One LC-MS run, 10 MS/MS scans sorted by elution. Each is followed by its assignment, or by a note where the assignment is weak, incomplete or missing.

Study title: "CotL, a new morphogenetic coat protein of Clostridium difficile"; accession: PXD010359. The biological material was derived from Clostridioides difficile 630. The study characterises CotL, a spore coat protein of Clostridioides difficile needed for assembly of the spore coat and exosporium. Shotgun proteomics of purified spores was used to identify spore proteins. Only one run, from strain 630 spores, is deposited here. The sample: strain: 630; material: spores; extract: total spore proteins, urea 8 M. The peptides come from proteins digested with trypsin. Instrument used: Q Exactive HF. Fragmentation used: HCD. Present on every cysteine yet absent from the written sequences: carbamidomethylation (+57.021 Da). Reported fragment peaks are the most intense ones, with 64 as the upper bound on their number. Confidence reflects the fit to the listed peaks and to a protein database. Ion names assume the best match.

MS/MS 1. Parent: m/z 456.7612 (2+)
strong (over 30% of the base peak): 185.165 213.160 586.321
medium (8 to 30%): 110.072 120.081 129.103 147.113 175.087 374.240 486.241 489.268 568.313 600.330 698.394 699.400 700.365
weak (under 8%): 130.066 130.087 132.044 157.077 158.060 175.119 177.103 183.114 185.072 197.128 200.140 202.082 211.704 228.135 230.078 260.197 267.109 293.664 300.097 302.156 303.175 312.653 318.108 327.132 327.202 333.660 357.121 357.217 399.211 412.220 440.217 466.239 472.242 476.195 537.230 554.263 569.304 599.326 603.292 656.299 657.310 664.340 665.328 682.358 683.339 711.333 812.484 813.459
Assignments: y1-H2O (129.103), y1-NH3 (130.087), y1 (147.113), a2 (185.165), int(IN-CO) (200.140), int(N(+0.98)N-CO) (202.082), b2 (213.160), int(IN) (228.135), int(N(+0.98)N) (230.078), y2 (260.197), y5++ (293.664), int(NPN(+0.98)) (327.132), b3 (327.202), y3-NH3 (357.217), y3 (374.240), int(INPN(+0.98)) (440.217), y4-NH3 (472.242), y4 (489.268), y5 (586.321), y6-NH3 (683.339), y6 (700.365)
Possible peptides:
  VINPN(+0.98)NLK, probability 98%
Modified residues: deamidation on N5
Molecular formula: C40H69N11O13
Calculated mass: 911.5076 Da
Explained intensity: 61%
Species: Clostridioides difficile

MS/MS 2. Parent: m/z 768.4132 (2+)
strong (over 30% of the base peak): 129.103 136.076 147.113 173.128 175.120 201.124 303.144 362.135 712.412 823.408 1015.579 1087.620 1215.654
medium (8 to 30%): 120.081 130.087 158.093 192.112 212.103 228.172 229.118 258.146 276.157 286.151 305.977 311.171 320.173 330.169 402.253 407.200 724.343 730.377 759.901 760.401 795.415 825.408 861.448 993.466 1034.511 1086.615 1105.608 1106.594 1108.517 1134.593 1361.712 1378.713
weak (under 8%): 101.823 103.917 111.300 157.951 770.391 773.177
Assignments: immonium F (120.081), immonium Y (136.076), y1-NH3 (158.093), y1 (175.120), int(PN) (212.103), y2-NH3 (286.151), b2-NH3 (303.144), int(VPN) (311.171), b2 (320.173), y3 (402.253), y6 (712.412), b6 (724.343), a7 (795.415), b7 (823.408), y9 (1015.579), b9 (1034.511), y10 (1086.615), y10 M+1 (1087.620), y11 (1215.654)
Possible peptides:
  YREAGFVPNVVQR picked at isotope +1, probability 99%
Modified residues: none
Molecular formula: C69H107N21O19
Calculated mass: 1533.8052 Da
Explained intensity: 53%
Species: Clostridioides difficile

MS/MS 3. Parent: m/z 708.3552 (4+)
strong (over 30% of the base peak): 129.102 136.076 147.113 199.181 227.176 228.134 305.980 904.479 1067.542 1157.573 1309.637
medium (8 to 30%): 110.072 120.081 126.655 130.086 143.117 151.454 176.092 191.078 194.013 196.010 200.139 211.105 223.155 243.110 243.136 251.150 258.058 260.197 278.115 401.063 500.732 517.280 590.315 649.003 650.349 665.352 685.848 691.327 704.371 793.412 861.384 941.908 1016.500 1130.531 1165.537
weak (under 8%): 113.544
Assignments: y1-H2O (129.102), y1-NH3 (130.086), immonium Y (136.076), y1 (147.113), a2 (199.181), int(LN-CO) (200.139), b2 (227.176), int(LN) (228.134), int(NQ) (243.110), int(NY) (278.115), y5 (590.315), y13++ (793.412), y8 (904.479), b9 (1016.500), y9 (1067.542), y11 (1309.637)
Possible peptides:
  ILNNTDKGCINYINQYSNINNSKK picked at isotope +2, probability 65%
  ILNN(+0.98)TDKGCINYINQYSNINNSKK picked at isotope +1, probability 10%
  ILN(+0.98)NTDKGCINYINQYSNINNSKK picked at isotope +1, probability 10%
  ILNNTDKGCIN(+0.98)YINQYSNINNSKK picked at isotope +1, probability 5%
Either deamidation, or the instrument picked a heavier isotope.
Species: Clostridioides difficile

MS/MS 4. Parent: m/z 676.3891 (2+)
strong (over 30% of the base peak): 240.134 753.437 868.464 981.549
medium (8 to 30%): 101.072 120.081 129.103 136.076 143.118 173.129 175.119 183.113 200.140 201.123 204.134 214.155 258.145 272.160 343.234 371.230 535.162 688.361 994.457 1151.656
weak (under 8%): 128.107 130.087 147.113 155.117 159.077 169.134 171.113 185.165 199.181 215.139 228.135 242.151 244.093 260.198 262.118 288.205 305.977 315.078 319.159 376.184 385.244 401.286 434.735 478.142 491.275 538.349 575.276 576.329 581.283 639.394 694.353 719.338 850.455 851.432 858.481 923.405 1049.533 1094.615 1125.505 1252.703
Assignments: int(GL-CO) (143.118), int(TG) (159.077), int(GL) (171.113), a2 (173.129), y1 (175.119), b2-H2O (183.113), b2 (201.123), b3-H2O (240.134), b3 (258.145), int(TGL) (272.160), y2 (288.205), a4 (343.234), b4 (371.230), int(TGLI) (385.244), y3 (401.286), y7++ (434.735), y8++ (491.275), y4 (538.349), y10++ (576.329), y5 (639.394), y6 (753.437), y7-H2O (850.455), y7-NH3 (851.432), y7 (868.464), y8 (981.549), y10 (1151.656), y11 (1252.703)
Possible peptides:
  VTGLIN(+0.98)NTHLIR, probability 98%
Modified residues: deamidation on N6
Molecular formula: C59H102N18O18
Calculated mass: 1350.7619 Da
Explained intensity: 66%
Species: Clostridioides difficile

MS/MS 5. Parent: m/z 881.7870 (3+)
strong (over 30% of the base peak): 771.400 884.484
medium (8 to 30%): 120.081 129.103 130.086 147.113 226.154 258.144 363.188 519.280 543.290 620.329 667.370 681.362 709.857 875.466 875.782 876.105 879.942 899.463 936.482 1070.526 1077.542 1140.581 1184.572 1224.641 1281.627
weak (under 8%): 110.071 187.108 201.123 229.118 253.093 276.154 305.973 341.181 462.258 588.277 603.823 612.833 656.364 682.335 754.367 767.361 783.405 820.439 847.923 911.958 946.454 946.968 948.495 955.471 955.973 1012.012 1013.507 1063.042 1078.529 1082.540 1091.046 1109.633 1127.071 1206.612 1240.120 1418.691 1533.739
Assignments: immonium H (110.071), immonium F (120.081), y1-H2O (129.103), y1-NH3 (130.086), y1 (147.113), int(VS) (187.108), int(SI) (201.123), int(PK) (226.154), int(ID) (229.118), int(DH) (253.093), y2-H2O (258.144), y2 (276.154), int(PKD) (341.181), y3 (363.188), y4 (462.258), y5 (519.280), b5 (543.290), b11-H2O++ (603.823), b11++ (612.833), y6 (620.329), b6 (656.364), b12++ (681.362), int(PKDHGF) (682.335), y13++ (709.857), b7-NH3 (754.367), y14++ (767.361), b7 (771.400), b14++ (783.405), y8 (820.439), b15++ (847.923), parent-H2O+++ (875.466), parent-NH3+++ (875.782), y16++ (879.942), b8 (884.484), b16++ (911.958), y17++ (936.482), b17-H2O++ (946.454), b17-NH3++ (946.968), y9 (948.495), b17++ (955.471), b17++ M+1 (955.973), b18++ (1012.012), y10 (1077.542), b20-NH3++ (1082.540), b20++ (1091.046), b10 (1109.633), b21++ (1140.581), y11-H2O (1206.612), b11 (1224.641), b23-NH3++ (1240.120), y12 (1281.627), y13 (1418.691), y14 (1533.739)
Possible peptides:
  RGSIEIDIPKDHGFEQSLTGVSEK picked at isotope +1, probability 99%
Modified residues: none
Molecular formula: C114H184N32O40
Calculated mass: 2641.3348 Da
Explained intensity: 86%
Species: Clostridioides difficile

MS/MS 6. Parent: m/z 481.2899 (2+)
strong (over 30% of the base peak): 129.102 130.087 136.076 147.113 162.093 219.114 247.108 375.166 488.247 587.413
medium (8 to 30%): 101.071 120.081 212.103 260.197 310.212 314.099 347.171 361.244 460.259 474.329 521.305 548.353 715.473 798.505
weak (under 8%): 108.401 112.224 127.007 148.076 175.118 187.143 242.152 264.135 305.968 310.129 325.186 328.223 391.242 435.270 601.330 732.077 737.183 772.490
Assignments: immonium Q (101.071), y1-H2O (129.102), y1-NH3 (130.087), immonium Y (136.076), y1 (147.113), a1 (162.093), a2 (219.114), int(QL) (242.152), b2 (247.108), y2 (260.197), int(LLT-H2O) (310.212), int(LLT) (328.223), a3 (347.171), y3 (361.244), b3 (375.166), a4 (460.259), y4 (474.329), b4 (488.247), y5 (587.413), b5 (601.330), y6 (715.473), y7 (772.490)
Possible peptides:
  (+26.02)-YGQLLTIK, probability 90%
Modified residues: an acetaldehyde adduct on the N-terminus
Calculated mass: 960.5644 Da
Explained intensity: 80%
Species: Clostridioides difficile

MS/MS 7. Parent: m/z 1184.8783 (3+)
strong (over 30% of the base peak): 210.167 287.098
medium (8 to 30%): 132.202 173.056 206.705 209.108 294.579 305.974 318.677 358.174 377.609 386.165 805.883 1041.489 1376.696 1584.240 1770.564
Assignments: b2 (173.056), b3 (287.098), a4 (358.174), b4 (386.165)
Possible peptides:
  DGNVPLEEVDYINAHGTSTYYNDLYETM(+15.99)AIK picked at isotope +1, probability 50%

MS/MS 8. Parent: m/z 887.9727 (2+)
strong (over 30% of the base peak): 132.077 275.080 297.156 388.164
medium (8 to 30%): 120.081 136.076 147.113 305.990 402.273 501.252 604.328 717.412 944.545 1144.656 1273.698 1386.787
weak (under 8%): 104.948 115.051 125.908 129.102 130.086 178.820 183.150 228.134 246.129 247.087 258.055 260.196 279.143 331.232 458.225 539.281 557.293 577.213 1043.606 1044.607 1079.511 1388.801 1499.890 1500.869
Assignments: y1-H2O (129.102), y1-NH3 (130.086), y1 (147.113), int(NI) (228.134), a2 (247.087), b2-NH3 (258.055), y2 (260.196), b2 (275.080), y3 (331.232), b3 (388.164), y4 (402.273), b4 (501.252), y6 (604.328), y7 (717.412), y9 (944.545), y10 (1043.606), y10 M+1 (1044.607), y11 (1144.656), y12 (1273.698), y13 (1386.787)
Possible peptides:
  NCILETVNIISDAAIK picked at isotope +1, probability 99%
Modified residues: only the fixed ones
Molecular formula: C76H132N20O26S
Calculated mass: 1772.9342 Da
Explained intensity: 66%
Species: Clostridioides difficile

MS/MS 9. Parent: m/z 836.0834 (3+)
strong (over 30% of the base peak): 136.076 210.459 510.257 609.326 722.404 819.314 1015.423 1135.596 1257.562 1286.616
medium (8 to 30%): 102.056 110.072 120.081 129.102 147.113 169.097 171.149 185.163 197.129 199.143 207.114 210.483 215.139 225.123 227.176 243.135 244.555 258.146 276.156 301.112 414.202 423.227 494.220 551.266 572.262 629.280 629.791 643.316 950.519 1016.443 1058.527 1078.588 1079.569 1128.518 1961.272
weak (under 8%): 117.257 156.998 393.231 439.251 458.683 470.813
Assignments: immonium E (102.056), immonium H (110.072), immonium F (120.081), y1-H2O (129.102), immonium Y (136.076), y1 (147.113), int(PV) (197.129), int(IE-CO) (215.139), int(IE-H2O) (225.123), int(IL) (227.176), int(IE) (243.135), y2-H2O (258.146), y2 (276.156), int(GGAD) (301.112), y3 (423.227), b8++ (458.683), y4 (510.257), y5 (609.326), b11++ (629.280), y6 (722.404), b7 (819.314), y8 (950.519), b9 (1015.423), y10 (1078.588), b10 (1128.518), y11 (1135.596), b11 (1257.562)
Possible peptides:
  YGDCVHSPVIEIGGADILVSFEK picked at isotope +1, probability 99%
Modified residues: only the fixed ones
Molecular formula: C112H173N27O36S
Calculated mass: 2504.2257 Da
Explained intensity: 68%
Species: Clostridioides difficile

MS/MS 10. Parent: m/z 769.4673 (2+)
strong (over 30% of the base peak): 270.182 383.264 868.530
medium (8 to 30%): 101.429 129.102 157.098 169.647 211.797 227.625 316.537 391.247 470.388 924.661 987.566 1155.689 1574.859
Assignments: a1 (129.102), b1 (157.098), b2 (270.182), b3 (383.264), y9 (868.530), y12 (1155.689)
Possible peptides:
  (+43.01)-ILLSSLPGVAVNAIK, probability 40%